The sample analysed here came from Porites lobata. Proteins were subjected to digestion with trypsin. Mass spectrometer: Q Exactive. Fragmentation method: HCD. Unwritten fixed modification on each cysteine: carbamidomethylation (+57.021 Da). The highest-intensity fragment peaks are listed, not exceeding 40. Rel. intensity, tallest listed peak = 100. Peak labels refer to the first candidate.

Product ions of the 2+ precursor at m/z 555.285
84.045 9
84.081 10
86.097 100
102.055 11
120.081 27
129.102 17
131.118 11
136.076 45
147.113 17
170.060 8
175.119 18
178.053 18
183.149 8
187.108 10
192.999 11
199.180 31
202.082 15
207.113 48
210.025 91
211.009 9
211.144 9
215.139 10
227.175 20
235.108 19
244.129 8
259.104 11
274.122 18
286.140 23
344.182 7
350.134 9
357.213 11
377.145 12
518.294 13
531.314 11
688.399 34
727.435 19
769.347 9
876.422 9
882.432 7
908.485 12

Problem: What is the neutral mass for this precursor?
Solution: It is 1108.555 Da, since (m/z − 1.00728) × 2 gives that value.

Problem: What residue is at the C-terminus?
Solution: Arginine, i.e. R.

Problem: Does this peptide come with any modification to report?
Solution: No, none to report.

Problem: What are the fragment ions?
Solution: y(1) = 175.119 | y(4) = 518.294 | y(6) = 688.399 | y(8) = 908.485 | b(2) = 202.082 | b(3) = 259.104 | internal IET = 344.182 | imm(E-H2O) = 84.045 | imm(L/I) = 86.097 | imm(E) = 102.055 | imm(Y) = 136.076

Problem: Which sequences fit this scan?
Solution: SNGYGIETLR
Certainty: confident

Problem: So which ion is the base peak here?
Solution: The annotation at m/z 86.097 is imm(L/I), which stands for the immonium ion of leucine or isoleucine.